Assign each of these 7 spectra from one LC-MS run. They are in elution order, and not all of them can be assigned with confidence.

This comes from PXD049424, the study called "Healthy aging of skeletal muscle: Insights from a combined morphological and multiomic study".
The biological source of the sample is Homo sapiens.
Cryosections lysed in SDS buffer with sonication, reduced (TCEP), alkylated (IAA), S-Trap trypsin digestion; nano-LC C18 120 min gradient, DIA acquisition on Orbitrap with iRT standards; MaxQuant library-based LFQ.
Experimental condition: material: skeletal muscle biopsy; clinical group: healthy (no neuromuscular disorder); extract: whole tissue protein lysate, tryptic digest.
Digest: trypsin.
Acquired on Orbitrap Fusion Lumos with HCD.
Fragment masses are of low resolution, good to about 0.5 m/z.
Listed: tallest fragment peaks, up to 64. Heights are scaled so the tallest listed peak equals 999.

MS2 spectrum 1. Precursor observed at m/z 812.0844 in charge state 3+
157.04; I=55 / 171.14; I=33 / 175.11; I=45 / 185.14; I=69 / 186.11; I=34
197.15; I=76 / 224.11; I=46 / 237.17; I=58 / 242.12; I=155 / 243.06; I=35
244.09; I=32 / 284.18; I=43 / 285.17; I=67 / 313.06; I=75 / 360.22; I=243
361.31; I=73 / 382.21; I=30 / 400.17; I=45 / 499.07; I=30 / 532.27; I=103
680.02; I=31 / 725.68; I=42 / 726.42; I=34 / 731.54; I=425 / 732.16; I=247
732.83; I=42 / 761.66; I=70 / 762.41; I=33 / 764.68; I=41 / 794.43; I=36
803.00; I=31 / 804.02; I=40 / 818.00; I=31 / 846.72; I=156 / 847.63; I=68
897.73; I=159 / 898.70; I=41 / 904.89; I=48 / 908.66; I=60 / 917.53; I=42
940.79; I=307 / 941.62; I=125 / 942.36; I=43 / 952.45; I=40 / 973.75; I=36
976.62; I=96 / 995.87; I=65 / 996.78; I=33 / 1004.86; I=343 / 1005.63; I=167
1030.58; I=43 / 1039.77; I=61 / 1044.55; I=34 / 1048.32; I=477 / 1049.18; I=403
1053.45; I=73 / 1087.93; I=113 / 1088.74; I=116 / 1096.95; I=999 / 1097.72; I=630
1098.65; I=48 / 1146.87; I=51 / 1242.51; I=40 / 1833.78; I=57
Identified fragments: 175.11 -> y1; 360.22 -> y3; 532.27 -> y5; 680.02 -> y12++; 761.66 -> y13++; 818.00 -> y14++; 846.72 -> y15++; 940.79 -> y17++; 1004.86 -> y19++; 1048.32 -> y20++; 1096.95 -> y21++; 731.54 -> y21+++; 764.68 -> y22+++; 242.12 -> b3; 157.04 -> y1-H2O; 224.11 -> b3-H2O; 1087.93 -> y21-H2O++ or y21-NH3++; 361.31 -> y3 M+1
Matches:
#1 AAVPSGASTGIYEALELRDGDKGR picked at isotope +1 [50%]
#2 AAVPSGASTGIYEALELR[Deamidated]DGDKGR [10%]

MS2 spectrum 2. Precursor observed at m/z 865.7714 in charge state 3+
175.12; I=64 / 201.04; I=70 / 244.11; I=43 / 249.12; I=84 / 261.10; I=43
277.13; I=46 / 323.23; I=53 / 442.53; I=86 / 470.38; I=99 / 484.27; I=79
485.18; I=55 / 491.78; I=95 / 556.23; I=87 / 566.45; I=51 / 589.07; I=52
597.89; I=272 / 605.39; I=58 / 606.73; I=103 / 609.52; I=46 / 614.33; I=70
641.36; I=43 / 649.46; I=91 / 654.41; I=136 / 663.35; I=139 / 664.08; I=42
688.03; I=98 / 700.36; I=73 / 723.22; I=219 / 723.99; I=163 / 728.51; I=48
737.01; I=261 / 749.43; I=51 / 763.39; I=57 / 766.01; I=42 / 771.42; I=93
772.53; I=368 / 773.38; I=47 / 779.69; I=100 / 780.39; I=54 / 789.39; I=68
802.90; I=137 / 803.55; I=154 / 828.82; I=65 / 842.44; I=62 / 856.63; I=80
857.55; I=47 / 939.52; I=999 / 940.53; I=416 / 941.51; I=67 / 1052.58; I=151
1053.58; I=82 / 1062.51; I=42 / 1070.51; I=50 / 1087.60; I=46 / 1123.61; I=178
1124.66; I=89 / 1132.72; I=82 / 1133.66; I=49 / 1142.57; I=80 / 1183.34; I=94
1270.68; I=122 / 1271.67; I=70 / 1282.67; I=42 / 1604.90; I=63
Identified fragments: 175.12 -> y1; 484.27 -> y4; 700.36 -> y6; 771.42 -> y7; 842.44 -> y8; 939.52 -> y9; 470.38 -> y9++; 1052.58 -> y10; 1123.61 -> y11; 1270.68 -> y12; 1070.51 -> y20++; 556.23 -> b10++; 606.73 -> b11++; 663.35 -> b12++; 772.53 -> b14++; 597.89 -> b11-H2O++; 614.33 -> b12-H3PO4++; 654.41 -> b12-H2O++; 688.03 -> b13-H3PO4++; 723.22 -> b14-H3PO4++; 763.39 -> b14-H2O++; 779.69 -> b15-H3PO4++; 442.53 -> b12+++ or b9-H3PO4++; 491.78 -> b9++ or b13+++; 737.01 -> b13++ or b21+++; 940.53 -> y9 M+1; 1053.58 -> y10 M+1; 1124.66 -> y11 M+1; 1271.67 -> y12 M+1
Matches:
#1 RRGSS[Phospho]GSVDETLFALPAASEPVIR [35%]
#2 RRGS[Phospho]SGSVDETLFALPAASEPVIR [35%]
#3 RRGSSGS[Phospho]VDETLFALPAASEPVIR [25%]
Protein: Reticulon-4 (RTN4, Q9NQC3)

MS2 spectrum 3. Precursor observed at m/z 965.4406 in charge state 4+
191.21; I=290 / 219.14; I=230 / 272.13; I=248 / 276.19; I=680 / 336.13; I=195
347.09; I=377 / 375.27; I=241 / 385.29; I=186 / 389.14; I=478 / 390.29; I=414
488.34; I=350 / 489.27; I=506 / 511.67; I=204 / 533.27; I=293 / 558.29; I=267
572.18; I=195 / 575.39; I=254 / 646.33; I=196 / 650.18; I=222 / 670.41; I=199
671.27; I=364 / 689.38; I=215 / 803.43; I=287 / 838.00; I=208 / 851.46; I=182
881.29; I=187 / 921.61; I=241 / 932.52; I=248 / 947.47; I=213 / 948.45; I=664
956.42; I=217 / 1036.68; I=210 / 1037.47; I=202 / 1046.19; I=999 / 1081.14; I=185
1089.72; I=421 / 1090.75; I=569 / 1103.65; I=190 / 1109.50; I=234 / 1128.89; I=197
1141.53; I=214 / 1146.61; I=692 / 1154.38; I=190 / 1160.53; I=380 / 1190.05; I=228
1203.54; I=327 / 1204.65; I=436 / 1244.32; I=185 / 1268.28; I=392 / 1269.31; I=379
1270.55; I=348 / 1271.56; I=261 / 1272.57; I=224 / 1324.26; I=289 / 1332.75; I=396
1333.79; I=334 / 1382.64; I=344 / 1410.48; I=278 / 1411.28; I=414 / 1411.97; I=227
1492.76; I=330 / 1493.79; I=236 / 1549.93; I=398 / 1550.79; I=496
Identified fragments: 881.29 -> y8; 1141.53 -> y10; 1046.19 -> y18++; 1089.72 -> y19++; 1203.54 -> y21++; 1268.28 -> y22++; 1332.75 -> y23++; 1410.48 -> y25++; 1549.93 -> y27++; 219.14 -> b2; 276.19 -> b3; 646.33 -> b7; 932.52 -> b18++; 191.21 -> a2; 375.27 -> y3 or b4; 533.27 -> y5 or b6
Matches:
#1 AFGVSAILDYGVEEDLSPEEAEHKEMESC[Carbamidomethyl]TSAAER picked at isotope +2 [99%]
Formula: C162H250N42O63S2 | Protein: Proline dehydrogenase 1, mitochondrial (PRODH, O43272)

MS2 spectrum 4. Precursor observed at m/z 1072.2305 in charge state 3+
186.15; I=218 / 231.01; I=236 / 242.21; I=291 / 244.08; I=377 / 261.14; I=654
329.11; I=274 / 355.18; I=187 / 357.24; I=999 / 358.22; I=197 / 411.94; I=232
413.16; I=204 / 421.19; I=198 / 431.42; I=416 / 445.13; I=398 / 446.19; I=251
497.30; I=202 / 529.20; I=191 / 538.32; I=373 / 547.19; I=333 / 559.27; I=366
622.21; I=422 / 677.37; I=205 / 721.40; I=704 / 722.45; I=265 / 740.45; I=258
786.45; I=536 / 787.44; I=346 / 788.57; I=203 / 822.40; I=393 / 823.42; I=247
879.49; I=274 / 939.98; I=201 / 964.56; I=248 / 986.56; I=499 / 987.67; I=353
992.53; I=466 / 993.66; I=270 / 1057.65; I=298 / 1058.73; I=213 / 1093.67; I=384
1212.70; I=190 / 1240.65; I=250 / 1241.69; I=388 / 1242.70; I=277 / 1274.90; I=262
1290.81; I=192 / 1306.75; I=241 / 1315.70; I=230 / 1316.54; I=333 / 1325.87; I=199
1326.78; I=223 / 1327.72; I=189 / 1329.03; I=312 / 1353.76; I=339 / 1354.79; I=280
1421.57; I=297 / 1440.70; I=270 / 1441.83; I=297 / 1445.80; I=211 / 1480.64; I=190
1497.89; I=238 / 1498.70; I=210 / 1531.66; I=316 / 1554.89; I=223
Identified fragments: 261.14 -> y2; 445.13 -> y4; 559.27 -> y5; 786.45 -> y7; 986.56 -> y9; 1057.65 -> y10; 529.20 -> y10++; 1315.70 -> y12; 1531.66 -> y14; 357.24 -> b3; 622.21 -> b6; 721.40 -> b7; 822.40 -> b8; 411.94 -> b8++; 879.49 -> b9; 992.53 -> b10; 1093.67 -> b11; 547.19 -> b11++; 1240.65 -> b12; 1353.76 -> b13; 677.37 -> b13++; 1440.70 -> b14; 1497.89 -> b15; 1554.89 -> b16; 244.08 -> y2-NH3; 740.45 -> b15-H2O++; 329.11 -> a3; 964.56 -> a10; 1212.70 -> a12; 358.22 -> b3 M+1; 722.45 -> b7 M+1; 787.44 -> y7 M+1; 823.42 -> b8 M+1; 993.66 -> b10 M+1; 1058.73 -> y10 M+1; 1354.79 -> b13 M+1; 1441.83 -> b14 M+1; 1498.70 -> b15 M+1
Matches:
#1 RTVPPAVTGITFLSGGQSEEEASINLNAINK picked at isotope +1 [90%]
Formula: C139H229N39O48 | Protein: Fructose-bisphosphate aldolase A (ALDOA, P04075)

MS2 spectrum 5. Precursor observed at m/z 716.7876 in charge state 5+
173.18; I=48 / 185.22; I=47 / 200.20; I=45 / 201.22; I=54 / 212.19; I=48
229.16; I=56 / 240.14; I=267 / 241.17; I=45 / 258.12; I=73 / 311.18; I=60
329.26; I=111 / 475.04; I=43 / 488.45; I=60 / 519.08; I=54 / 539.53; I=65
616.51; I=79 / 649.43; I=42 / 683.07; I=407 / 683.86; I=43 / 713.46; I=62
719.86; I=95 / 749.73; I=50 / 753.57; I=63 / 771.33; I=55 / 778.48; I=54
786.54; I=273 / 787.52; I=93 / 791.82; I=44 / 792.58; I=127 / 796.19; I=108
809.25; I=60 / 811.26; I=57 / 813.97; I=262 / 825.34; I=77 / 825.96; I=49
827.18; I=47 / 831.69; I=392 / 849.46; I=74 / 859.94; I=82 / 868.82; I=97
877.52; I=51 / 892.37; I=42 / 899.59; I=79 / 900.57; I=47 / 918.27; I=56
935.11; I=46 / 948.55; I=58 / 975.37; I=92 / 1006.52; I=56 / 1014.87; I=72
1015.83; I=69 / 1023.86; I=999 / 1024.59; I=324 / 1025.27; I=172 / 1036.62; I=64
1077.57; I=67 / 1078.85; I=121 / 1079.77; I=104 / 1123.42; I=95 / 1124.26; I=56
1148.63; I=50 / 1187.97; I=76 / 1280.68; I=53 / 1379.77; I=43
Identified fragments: 488.45 -> y4; 616.51 -> y5; 786.54 -> y7; 899.59 -> y8; 1036.62 -> y9; 1280.68 -> y11; 1379.77 -> y12; 868.82 -> y15++; 1023.86 -> y18++; 683.07 -> y18+++; 1123.42 -> y20++; 792.58 -> y21+++; 258.12 -> b3; 329.26 -> b4; 778.48 -> b9; 719.86 -> y19-H2O+++; 240.14 -> b3-H2O; 311.18 -> b4-H2O; 787.52 -> y7 M+1; 900.57 -> y8 M+1
Matches:
#1 GSLAAVAHAQSLVEAQPN[Deamidated]VDKLVEDHLAVQSLIR [60%]
#2 GSLAAVAHAQSLVEAQ[Deamidated]PNVDKLVEDHLAVQSLIR [20%]
#3 GSLAAVAHAQ[Deamidated]SLVEAQPNVDKLVEDHLAVQSLIR [10%]
Protein: 2-oxoglutarate dehydrogenase complex component E1 (OGDH, Q02218)

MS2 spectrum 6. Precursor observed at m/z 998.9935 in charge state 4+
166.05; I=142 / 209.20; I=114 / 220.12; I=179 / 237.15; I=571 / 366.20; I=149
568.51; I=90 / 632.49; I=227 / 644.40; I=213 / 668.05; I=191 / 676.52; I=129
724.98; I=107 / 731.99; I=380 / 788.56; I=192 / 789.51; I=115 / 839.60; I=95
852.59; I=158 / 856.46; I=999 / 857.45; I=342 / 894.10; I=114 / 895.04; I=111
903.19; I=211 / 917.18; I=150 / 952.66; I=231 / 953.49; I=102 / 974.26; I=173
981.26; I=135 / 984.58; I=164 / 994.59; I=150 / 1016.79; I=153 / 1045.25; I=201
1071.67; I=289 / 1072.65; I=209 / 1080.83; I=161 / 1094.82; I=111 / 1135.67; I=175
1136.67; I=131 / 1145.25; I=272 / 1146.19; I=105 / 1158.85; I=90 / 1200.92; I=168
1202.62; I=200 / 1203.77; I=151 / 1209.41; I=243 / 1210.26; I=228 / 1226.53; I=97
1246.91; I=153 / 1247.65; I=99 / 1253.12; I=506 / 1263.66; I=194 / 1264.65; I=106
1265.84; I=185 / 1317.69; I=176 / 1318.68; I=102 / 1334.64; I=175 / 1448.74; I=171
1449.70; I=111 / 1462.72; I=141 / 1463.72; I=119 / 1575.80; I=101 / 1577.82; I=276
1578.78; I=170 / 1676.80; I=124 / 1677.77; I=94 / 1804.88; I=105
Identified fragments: 644.40 -> y6; 856.46 -> y8; 984.58 -> y9; 1071.67 -> y10; 1202.62 -> y11; 1317.69 -> y12; 1448.74 -> y13; 1577.82 -> y14; 1676.80 -> y15; 1804.88 -> y16; 903.19 -> y16++; 952.66 -> y17++; 1253.12 -> y32+++; 237.15 -> b2; 366.20 -> b3; 1135.67 -> b9; 568.51 -> b9++; 1263.66 -> b10; 632.49 -> b10++; 1334.64 -> b11; 668.05 -> b11++; 1462.72 -> b12; 731.99 -> b12++; 1575.80 -> b13; 788.56 -> b13++; 852.59 -> b14++; 917.18 -> b15++; 981.26 -> b16++; 209.20 -> a2; 857.45 -> y8 M+1; 1072.65 -> y10 M+1; 1136.67 -> b9 M+1; 1203.77 -> y11 M+1; 1264.65 -> b10 M+1; 1318.68 -> y12 M+1; 1449.70 -> y13 M+1; 1463.72 -> b12 M+1; 1578.78 -> y14 M+1; 1677.77 -> y15 M+1
Matches:
#1 VHEEEIRELQAQLQEQQ[Deamidated]VQVEMDMSKPDLTAALR [30%]
#2 VHEEEIRELQAQLQEQ[Deamidated]QVQVEMDMSKPDLTAALR [30%]
#3 VHEEEIRELQAQLQEQQVQVEMDMSKPDLTAALR picked at isotope +1 [20%]
#4 VHEEEIRELQAQLQ[Deamidated]EQQVQVEMDMSKPDLTAALR [10%]
Protein: Desmin (DES, P17661)

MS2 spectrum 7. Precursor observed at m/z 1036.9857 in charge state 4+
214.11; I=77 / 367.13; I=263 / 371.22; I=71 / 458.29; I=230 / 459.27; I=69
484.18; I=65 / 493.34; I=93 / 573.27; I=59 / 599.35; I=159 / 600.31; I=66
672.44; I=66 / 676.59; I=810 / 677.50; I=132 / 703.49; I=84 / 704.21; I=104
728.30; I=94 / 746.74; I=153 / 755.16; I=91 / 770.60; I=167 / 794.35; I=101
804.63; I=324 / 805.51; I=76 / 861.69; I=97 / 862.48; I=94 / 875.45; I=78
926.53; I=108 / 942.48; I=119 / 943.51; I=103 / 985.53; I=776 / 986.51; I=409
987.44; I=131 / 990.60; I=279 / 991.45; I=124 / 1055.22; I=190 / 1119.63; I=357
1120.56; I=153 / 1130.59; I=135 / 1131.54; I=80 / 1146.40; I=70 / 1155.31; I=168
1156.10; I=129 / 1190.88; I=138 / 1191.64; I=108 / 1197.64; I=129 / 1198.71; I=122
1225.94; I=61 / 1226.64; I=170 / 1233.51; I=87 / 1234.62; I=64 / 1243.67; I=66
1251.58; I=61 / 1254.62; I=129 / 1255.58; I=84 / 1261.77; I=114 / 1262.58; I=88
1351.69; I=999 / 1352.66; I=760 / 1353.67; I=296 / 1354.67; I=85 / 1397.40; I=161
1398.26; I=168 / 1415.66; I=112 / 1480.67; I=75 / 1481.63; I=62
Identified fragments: 458.29 -> y4; 573.27 -> y5; 672.44 -> y6; 985.53 -> y9; 493.34 -> y9++; 1197.64 -> y11; 1254.62 -> y12; 1351.69 -> y13; 676.59 -> y13++; 1480.67 -> y14; 371.22 -> b3; 484.18 -> b4; 599.35 -> b5; 728.30 -> b6; 875.45 -> b7; 1233.51 -> b10; 755.16 -> b12++; 804.63 -> b13++; 926.53 -> b15++; 1055.22 -> b17++; 1155.31 -> b19++; 770.60 -> b19+++; 1190.88 -> b20++; 794.35 -> b20+++; 1225.94 -> b21++; 1261.77 -> b22++; 1397.40 -> b25++; 990.60 -> b16++ or b8; 1119.63 -> b18++ or b9; 459.27 -> y4 M+1; 600.31 -> b5 M+1; 986.51 -> y9 M+1; 1198.71 -> y11 M+1; 1234.62 -> b10 M+1; 1255.58 -> y12 M+1; 1352.66 -> y13 M+1; 1481.63 -> y14 M+1
Matches:
#1 RVDIDEFDENKFVDEQEEAAAAAAEPGPDPSEVDGLLR picked at isotope +1 [35%]
#2 RVDIDEFDENKFVDEQ[Deamidated]EEAAAAAAEPGPDPSEVDGLLR [25%]
#3 RVDIDEFDEN[Deamidated]KFVDEQEEAAAAAAEPGPDPSEVDGLLR [20%]